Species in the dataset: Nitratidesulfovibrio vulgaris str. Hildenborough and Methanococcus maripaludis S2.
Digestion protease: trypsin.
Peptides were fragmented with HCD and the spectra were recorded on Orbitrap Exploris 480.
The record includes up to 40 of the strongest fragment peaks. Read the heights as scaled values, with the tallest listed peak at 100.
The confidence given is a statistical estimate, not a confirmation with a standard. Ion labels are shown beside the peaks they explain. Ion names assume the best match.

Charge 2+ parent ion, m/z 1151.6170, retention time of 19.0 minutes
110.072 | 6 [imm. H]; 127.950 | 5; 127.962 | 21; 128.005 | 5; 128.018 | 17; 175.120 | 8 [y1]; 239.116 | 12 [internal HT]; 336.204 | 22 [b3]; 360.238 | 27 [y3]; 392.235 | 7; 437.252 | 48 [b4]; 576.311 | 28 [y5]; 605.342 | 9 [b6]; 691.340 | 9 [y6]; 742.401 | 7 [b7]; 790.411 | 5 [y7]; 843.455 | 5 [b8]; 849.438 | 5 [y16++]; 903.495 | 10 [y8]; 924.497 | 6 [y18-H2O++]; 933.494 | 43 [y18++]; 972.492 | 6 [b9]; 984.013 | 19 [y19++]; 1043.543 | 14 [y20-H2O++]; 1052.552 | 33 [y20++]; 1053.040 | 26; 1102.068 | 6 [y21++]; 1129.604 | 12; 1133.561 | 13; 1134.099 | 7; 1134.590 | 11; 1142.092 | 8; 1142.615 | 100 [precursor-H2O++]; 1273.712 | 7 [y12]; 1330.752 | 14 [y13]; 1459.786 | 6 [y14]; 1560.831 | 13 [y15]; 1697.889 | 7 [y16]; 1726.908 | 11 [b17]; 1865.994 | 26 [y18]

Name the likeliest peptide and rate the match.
{"VVHTPAHTEGGLTVLVDTDKGR": 0.99}